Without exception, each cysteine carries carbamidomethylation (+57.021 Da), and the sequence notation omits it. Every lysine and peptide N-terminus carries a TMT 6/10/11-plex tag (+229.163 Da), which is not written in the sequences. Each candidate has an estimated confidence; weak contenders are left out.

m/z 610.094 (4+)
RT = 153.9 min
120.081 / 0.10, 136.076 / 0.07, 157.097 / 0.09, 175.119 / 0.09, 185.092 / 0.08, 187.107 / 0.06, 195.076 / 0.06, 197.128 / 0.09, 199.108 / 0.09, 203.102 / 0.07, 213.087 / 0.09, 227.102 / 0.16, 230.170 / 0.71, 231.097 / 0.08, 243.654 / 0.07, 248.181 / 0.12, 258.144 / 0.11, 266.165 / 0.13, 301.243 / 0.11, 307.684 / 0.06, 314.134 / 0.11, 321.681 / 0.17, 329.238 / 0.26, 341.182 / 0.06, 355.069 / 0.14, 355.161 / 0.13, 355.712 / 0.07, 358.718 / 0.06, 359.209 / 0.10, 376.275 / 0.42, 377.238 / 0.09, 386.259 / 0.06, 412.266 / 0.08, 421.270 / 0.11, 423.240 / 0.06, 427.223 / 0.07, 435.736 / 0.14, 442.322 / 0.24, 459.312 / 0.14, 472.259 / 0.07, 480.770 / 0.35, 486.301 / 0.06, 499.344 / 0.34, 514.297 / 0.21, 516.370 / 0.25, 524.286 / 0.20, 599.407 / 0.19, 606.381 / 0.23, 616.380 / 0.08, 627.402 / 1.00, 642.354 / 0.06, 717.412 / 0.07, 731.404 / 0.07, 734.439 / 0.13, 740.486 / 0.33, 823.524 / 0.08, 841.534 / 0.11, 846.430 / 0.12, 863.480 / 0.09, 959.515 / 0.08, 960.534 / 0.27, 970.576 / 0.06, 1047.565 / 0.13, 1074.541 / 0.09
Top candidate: VLGQLTETGVVSPEQFM[Oxidation]K
Assignment confidence: 90%
Not ruled out: n/a
Molecular formula: C103[13C]8H183N23[15N]2O33S
Calculated monoisotopic mass: 2436.3340 Da
Explained intensity: 55%
Cleavages seen: 8 of 17
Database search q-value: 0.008
Source protein: Glucosamine 6-phosphate N-acetyltransferase (GNPNAT1, Q96EK6)
Residues: 56-73
Protein's organism: Homo sapiens
Residues whose order the peaks leave open: T8-M17
Marked peaks:
mz,ion
120.081,immonium F
230.170,tag ion
258.144,int. TGV
301.243,a1
314.134,int. SPE
329.238,b1
355.161,int. PEQ
376.275,y1
442.322,b2
459.312,y2-CH4SO
499.344,b3
599.407,a4
606.381,y3-CH4SO
627.402,b4
734.439,y4-CH4SO
740.486,b5
823.524,b6-H2O
841.534,b6
863.480,y5-CH4SO
960.534,y6-CH4SO
970.576,b7
1047.565,y7-CH4SO

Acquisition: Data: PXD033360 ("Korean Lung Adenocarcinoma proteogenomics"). The sample was obtained from Homo sapiens. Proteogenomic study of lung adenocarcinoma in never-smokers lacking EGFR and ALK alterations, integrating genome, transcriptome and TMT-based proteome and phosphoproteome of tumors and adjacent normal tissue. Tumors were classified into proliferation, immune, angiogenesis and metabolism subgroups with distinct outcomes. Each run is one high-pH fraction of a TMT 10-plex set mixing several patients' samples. Proteolysis was carried out with trypsin. Instrument: Q Exactive, HCD.